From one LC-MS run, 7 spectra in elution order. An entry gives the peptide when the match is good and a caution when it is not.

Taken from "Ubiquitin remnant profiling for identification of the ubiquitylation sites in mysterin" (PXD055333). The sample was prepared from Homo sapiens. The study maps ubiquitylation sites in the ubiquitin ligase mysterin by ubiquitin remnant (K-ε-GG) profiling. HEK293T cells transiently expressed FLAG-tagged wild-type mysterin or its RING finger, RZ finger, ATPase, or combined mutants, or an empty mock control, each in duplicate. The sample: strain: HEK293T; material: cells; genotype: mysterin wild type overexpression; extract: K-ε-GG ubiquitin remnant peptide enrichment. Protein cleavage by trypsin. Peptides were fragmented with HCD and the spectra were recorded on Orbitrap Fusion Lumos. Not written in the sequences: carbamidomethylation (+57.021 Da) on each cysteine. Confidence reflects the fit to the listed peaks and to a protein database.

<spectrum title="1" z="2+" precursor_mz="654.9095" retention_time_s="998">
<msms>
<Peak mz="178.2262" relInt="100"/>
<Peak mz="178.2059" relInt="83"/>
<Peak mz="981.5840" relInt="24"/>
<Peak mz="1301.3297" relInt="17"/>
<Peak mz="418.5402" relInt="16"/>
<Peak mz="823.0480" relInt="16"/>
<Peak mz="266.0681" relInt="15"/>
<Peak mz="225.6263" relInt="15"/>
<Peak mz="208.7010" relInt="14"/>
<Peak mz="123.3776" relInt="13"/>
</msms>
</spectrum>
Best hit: AKKPAGAAKK[GG]PK - 0.30; or AKKPAGAAK[GG]KPK - 0.25; or AKKPAGAAKKPK[GG] - 0.05
Positional isomers that this scan does not fully resolve.
Peaks accounted for for the leading candidate: 981.5840 [y9]

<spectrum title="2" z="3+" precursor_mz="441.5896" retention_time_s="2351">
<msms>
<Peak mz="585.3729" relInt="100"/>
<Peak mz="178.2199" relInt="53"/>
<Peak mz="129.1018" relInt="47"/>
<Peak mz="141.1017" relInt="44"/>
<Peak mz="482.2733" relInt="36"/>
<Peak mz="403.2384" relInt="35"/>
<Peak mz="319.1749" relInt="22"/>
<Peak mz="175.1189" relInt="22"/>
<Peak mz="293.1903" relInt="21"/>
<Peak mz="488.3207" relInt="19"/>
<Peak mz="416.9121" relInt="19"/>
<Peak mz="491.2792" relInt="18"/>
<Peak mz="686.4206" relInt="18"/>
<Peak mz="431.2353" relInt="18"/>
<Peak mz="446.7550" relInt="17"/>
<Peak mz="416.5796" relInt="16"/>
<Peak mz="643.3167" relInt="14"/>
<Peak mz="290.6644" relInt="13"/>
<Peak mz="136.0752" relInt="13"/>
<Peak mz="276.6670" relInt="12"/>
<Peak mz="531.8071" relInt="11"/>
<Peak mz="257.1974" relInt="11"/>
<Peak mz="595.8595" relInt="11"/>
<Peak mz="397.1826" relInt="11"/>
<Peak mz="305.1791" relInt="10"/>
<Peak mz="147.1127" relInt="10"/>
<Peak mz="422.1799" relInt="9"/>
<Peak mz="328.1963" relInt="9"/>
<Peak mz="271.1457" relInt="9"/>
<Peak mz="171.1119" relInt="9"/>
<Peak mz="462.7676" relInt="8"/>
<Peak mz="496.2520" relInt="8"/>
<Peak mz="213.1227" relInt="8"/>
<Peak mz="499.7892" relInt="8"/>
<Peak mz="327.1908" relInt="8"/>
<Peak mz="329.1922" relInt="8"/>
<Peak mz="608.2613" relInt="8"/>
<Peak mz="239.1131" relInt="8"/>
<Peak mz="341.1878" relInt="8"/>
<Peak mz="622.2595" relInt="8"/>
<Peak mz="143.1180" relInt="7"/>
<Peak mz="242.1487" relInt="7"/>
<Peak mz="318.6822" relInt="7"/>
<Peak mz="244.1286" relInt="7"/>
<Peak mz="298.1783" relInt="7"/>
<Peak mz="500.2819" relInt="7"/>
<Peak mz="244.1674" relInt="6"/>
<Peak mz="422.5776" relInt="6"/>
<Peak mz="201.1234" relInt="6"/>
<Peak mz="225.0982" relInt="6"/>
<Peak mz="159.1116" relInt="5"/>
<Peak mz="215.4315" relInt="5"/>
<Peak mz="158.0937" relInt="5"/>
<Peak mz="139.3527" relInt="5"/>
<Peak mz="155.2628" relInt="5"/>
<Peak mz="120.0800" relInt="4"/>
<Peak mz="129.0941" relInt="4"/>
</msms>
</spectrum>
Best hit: K[GG]VASHTPSLLR - 0.99
Intensity explained: 42%; Protein: BH3-interacting domain death agonist (BID, P55957); Species: Homo sapiens
Peaks accounted for: 158.0937 [y1-NH3], 175.1189 [y1], 293.1903 [y5²⁺], 298.1783 [int(PSL)], 319.1749 [b5²⁺], 397.1826 [int(ASHT)], 403.2384 [y7-H2O²⁺], 446.7550 [y8-H2O²⁺], 482.2733 [b4-H2O], 488.3207 [y4], 491.2792 [y9²⁺], 500.2819 [b4], 531.8071 [y10-H2O²⁺], 585.3729 [y5], 686.4206 [y6]

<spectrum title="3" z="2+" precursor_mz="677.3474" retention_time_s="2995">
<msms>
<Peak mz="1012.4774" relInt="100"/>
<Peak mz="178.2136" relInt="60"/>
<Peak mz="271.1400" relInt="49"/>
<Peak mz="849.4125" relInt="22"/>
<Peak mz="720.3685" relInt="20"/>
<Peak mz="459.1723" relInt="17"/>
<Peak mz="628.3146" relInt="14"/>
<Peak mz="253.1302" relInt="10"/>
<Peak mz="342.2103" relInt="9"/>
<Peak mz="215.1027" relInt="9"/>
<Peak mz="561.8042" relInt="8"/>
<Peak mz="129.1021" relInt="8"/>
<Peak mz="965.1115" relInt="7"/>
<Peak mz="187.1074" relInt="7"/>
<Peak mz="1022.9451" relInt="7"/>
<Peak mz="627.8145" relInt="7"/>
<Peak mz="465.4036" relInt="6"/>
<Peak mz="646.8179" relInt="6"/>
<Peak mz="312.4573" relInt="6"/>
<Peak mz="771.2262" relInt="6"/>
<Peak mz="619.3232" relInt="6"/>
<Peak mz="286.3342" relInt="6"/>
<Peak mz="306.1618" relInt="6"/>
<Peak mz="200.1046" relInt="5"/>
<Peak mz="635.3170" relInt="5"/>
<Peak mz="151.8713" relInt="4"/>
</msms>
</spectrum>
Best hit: VK[GG]YETELAMR - 0.99
Intensity explained: 41%; Protein: Keratin, type I cytoskeletal 18 (KRT18, P05783); Species: Homo sapiens
Peaks accounted for: 306.1618 [y2], 342.2103 [b2], 619.3232 [y5], 627.8145 [y9²⁺], 720.3685 [y6], 849.4125 [y7], 1012.4774 [y8]

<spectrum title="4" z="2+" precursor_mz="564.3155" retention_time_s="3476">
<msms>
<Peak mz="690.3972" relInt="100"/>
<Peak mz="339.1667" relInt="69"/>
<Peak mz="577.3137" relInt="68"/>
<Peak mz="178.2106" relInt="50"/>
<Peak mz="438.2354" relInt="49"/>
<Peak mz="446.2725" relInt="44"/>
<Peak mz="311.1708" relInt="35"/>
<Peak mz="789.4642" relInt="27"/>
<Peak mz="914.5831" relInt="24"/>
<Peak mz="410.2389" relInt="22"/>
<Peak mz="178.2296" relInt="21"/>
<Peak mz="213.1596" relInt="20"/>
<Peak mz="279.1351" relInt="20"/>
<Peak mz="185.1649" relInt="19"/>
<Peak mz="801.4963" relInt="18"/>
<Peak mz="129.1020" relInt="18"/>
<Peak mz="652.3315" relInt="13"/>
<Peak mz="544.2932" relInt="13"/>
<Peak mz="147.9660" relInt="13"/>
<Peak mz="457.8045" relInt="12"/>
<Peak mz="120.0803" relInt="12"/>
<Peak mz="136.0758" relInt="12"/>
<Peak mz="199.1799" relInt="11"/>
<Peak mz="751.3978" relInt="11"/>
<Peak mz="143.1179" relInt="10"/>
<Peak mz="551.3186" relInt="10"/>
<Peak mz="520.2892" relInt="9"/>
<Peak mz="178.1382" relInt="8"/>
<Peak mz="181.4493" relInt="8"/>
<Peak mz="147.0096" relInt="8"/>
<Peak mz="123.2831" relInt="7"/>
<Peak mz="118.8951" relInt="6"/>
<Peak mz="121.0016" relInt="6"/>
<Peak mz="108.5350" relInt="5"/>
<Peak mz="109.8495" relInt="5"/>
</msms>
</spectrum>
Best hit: [Gln->pyro-Glu]-QNLVIMGK[GG]K - 0.98
Intensity explained: 63%; Protein: Dihydrofolate reductase (DHFR, P00374); Species: Homo sapiens
Peaks accounted for: 129.1020 [y1-H2O], 185.1649 [int(LV-CO)], 213.1596 [int(LV)], 311.1708 [a3], 339.1667 [b3], 410.2389 [a4], 438.2354 [b4], 446.2725 [y3], 544.2932 [int(IMGK[GG])], 551.3186 [b5], 577.3137 [y4], 690.3972 [y5], 789.4642 [y6]

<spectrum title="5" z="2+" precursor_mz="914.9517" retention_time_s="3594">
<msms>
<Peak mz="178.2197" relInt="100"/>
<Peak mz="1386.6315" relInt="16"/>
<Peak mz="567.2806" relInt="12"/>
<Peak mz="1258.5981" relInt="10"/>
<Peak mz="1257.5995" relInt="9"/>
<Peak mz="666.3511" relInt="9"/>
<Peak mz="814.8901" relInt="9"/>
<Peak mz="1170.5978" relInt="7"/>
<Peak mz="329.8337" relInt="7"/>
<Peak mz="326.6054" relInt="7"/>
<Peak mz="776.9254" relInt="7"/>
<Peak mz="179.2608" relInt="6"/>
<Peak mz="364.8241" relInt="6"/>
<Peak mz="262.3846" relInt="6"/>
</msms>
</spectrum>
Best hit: ISK[GG]ESEDFIVEQYK - 0.90
Intensity explained: 31%; Protein: DNA replication licensing factor MCM6 (MCM6, Q14566); Species: Homo sapiens
Peaks accounted for: 567.2806 [y4], 666.3511 [y5], 814.8901 [y12²⁺], 1257.5995 [y10], 1258.5981 [y10 13C], 1386.6315 [y11]

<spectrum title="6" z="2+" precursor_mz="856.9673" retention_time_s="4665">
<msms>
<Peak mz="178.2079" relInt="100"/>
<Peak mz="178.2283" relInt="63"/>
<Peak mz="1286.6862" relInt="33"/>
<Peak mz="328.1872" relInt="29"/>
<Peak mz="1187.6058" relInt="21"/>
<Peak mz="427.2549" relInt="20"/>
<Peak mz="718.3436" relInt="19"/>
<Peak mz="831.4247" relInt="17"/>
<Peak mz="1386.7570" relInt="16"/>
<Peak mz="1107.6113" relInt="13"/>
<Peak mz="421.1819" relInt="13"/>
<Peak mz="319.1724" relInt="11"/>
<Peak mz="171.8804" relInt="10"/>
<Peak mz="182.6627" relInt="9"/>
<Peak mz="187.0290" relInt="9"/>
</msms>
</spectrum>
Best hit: [Acetyl]-ATLVVNK[GG]LGAGVDSGR - 0.90
Intensity explained: 39%; Protein: E3 ubiquitin-protein ligase TRIM23 (TRIM23, P36406); Species: Homo sapiens
Peaks accounted for: 319.1724 [y3], 328.1872 [b3], 427.2549 [b4], 718.3436 [y8], 831.4247 [y9], 1187.6058 [y11], 1286.6862 [y12]

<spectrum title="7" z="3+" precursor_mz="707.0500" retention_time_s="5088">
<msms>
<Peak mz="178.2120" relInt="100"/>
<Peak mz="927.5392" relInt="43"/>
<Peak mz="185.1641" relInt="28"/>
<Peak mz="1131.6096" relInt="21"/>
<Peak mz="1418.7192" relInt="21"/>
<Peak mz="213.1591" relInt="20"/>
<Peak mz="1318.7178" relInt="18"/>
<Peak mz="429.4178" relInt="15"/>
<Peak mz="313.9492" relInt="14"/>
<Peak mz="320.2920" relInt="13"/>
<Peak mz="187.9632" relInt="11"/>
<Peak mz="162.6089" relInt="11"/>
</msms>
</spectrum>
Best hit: IVEPYVTWGFPNLK[GG]SVR - 0.60
Peaks accounted for: 185.1641 [a2], 213.1591 [b2], 927.5392 [y7], 1131.6096 [y9]